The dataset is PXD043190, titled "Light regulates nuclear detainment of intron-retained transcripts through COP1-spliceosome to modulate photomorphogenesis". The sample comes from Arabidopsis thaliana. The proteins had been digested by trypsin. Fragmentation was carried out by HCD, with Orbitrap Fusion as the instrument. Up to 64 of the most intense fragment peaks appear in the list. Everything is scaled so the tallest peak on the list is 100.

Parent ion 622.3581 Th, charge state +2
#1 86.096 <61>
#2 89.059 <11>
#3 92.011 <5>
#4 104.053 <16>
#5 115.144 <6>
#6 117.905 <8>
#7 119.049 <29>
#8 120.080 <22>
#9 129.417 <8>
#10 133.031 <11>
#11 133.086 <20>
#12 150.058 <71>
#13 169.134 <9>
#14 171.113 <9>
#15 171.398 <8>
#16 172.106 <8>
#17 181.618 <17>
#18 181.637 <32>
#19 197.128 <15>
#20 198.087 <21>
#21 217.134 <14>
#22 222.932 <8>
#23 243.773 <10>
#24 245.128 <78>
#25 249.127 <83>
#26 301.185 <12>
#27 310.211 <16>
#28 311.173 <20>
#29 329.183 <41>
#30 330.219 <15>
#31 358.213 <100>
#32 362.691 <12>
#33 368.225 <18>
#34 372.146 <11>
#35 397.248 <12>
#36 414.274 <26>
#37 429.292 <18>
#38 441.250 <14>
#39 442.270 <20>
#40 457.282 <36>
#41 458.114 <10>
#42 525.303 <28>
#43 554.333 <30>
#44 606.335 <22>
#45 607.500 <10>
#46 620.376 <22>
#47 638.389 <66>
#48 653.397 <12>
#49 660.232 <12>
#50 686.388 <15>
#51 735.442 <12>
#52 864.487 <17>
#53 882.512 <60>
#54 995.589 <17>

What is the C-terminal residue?
M, methionine.

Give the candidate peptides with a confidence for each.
{"IGSALPVPFIVM": 0.99}

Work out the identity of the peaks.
[(150.058, "y(1)"), (249.127, "y(2)"), (606.335, "y(5)"), (171.113, "b(2)"), (329.183, "b(4)"), (442.270, "b(5)"), (638.389, "b(7)"), (735.442, "b(8)"), (882.512, "b(9)"), (995.589, "b(10)"), (311.173, "b(4)-H2O"), (620.376, "b(7)-H2O"), (414.274, "a(5)"), (169.134, "int PV-CO"), (197.128, "int PV"), (217.134, "int PF-CO"), (245.128, "int PF"), (310.211, "int LPV"), (358.213, "int PFI"), (441.250, "int PVPF"), (457.282, "int VPFI"), (554.333, "int PVPFI"), (86.096, "immonium L/I"), (104.053, "immonium M"), (120.080, "immonium F")]

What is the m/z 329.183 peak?
Assignment for m/z 329.183: b(4), i.e. the first 4 residues (IGSA), charge 1+.

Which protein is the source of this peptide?
Uncharacterized protein F17J6.9 (F17J6.9, Q9C6Q0), residues 221 to 232; it is shared, with other genes numbering 3.